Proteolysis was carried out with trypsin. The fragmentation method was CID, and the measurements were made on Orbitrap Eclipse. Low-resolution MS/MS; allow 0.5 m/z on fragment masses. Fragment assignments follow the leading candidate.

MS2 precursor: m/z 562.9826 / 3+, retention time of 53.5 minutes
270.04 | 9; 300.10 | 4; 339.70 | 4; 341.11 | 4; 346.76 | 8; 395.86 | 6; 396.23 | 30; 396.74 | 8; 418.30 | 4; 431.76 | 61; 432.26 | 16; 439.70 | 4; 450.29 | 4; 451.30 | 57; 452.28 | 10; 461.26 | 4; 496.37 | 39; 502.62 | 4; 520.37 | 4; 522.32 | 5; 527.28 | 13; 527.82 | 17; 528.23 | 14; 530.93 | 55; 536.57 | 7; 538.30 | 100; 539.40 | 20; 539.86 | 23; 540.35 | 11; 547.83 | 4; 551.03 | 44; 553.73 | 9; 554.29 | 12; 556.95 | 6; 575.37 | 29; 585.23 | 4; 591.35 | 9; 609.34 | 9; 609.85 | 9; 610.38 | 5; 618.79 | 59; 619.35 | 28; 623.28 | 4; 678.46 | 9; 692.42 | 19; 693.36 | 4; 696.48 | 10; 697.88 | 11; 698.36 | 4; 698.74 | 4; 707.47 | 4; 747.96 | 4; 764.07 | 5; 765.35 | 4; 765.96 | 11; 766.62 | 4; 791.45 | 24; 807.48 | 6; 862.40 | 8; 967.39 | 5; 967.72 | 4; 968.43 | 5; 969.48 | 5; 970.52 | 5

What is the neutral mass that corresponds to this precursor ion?
1685.926 Da [(m/z − 1.00728) × 3].

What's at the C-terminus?
Lysine (K)

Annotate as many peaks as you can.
[(538.30, "y2"), (431.76, "b6++"), (618.79, "b10++"), (451.30, "y1"), (530.93, "b8-H2O++"), (496.37, "b7++"), (396.23, "b5++"), (575.37, "b9++"), (791.45, "b5"), (539.86, "b8++"), (539.40, "y2 iso1"), (692.42, "b4"), (696.48, "y4"), (452.28, "y1 iso1"), (591.35, "y3-H2O"), (609.85, "b10-H2O++"), (678.46, "y4-H2O"), (609.34, "y3"), (862.40, "b6"), (807.48, "y5-H2O"), (693.36, "b4 iso1"), (520.37, "y2-H2O")]

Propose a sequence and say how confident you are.
* (tmtpro)-AGMQVAESASK(tmtpro), 0.99